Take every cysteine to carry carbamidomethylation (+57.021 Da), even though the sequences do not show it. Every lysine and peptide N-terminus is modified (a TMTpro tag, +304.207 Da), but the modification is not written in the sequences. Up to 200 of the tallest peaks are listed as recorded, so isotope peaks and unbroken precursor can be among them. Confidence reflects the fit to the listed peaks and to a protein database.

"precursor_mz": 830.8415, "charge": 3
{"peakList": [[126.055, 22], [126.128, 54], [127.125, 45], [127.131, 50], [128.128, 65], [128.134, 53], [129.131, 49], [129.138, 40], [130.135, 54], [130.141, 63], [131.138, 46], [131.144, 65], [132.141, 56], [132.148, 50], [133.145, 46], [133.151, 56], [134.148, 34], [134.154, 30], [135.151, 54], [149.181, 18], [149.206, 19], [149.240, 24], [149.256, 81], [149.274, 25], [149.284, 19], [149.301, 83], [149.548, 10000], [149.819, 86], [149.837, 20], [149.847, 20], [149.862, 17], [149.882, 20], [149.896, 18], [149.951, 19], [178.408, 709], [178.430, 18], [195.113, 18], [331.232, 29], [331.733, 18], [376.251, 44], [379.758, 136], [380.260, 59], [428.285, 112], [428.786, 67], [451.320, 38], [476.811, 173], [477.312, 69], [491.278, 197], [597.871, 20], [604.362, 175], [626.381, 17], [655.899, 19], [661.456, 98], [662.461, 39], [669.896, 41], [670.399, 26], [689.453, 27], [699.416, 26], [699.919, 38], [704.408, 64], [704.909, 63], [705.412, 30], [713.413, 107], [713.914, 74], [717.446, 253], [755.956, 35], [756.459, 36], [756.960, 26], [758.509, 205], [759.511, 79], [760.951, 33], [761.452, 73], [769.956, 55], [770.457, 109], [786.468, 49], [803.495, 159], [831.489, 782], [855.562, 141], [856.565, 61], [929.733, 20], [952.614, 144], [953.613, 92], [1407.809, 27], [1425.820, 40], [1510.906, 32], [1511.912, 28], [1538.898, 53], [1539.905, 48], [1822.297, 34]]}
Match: TKN[Deamidated]GIAGSSLPPPPIK (0.80); another sequence or form (0.20)
Precursor neutral mass: 2489.503 Da
Annotation: tag reporter at 126.128, tag reporter at 127.125, tag reporter at 127.131, tag reporter at 128.128, tag reporter at 128.134, tag reporter at 129.131, tag reporter at 129.138, tag reporter at 130.135, tag reporter at 130.141, tag reporter at 131.138, tag reporter at 131.144, tag reporter at 132.141, tag reporter at 132.148, tag reporter at 133.145, tag reporter at 133.151, tag reporter at 134.148, tag reporter at 134.154, tag reporter at 135.151, y3++ at 331.232, y3++ isotope at 331.733, y4++ at 379.758, y4++ isotope at 380.260, y5++ at 428.285, y5++ isotope at 428.786, y1 at 451.320, y6++ at 476.811, y6++ isotope at 477.312, b6++ at 597.871, b7++ at 626.381, y3 at 661.456, y3 isotope at 662.461, b8++ at 669.896, b8++ isotope at 670.399, b9-H2O++ at 704.408, b9-H2O++ isotope at 704.909, b9-H2O++ 2nd isotope at 705.412, b9++ at 713.413, b9++ isotope at 713.914, y4 at 758.509, y4 isotope at 759.511, b10-H2O++ at 760.951, b10++ at 769.956, y5 at 855.562, y5 isotope at 856.565, y6 at 952.614, y6 isotope at 953.613, b9-H2O at 1407.809, b9 at 1425.820, a10 at 1510.906, a10 isotope at 1511.912, b10 at 1538.898, b10 isotope at 1539.905

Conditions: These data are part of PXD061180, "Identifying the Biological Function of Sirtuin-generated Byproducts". The sample was taken from Homo sapiens. Experimental condition: strain: HCT116; material: cell lysate; extract: soluble fraction after 48-58 °C heat gradient; multiplexed treatments: water control, O-acetyl-ADP-ribose, ADP-ribose, nicotinamide, NAD, AMP (1 mM each). Proteins were digested with trypsin. MS instrument: Orbitrap Fusion Lumos | fragmentation: HCD.